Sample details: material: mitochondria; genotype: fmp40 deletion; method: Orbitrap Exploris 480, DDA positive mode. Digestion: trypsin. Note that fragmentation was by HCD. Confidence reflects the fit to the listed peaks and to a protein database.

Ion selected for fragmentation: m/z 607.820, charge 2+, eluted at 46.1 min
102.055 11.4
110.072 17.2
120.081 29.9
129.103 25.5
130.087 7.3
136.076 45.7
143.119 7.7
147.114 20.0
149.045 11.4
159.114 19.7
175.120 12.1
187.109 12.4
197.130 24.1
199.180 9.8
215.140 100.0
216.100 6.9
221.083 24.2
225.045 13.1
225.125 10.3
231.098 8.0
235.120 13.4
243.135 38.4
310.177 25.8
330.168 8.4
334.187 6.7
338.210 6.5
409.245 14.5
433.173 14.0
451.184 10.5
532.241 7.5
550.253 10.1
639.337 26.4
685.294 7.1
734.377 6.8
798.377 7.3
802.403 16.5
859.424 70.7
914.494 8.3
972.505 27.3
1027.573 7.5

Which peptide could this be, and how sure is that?
#1 ELLGYTEVYK - very high

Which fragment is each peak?
147.11  y1
310.18  y2
409.25  y3
639.34  y5
802.40  y6
859.42  y7
972.51  y8
243.14  b2
129.10  y1-18
130.09  y1-17
225.13  b2-18
338.21  b3-18
102.06  a1
215.14  a2
231.10  int(TE)
330.17  int(TEV)
451.18  int(GYTE)
136.08  imm. Y

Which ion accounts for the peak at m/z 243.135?
The peak at m/z 243.135 is assigned to b2, which represents the first 2 residues (EL), charge 1+.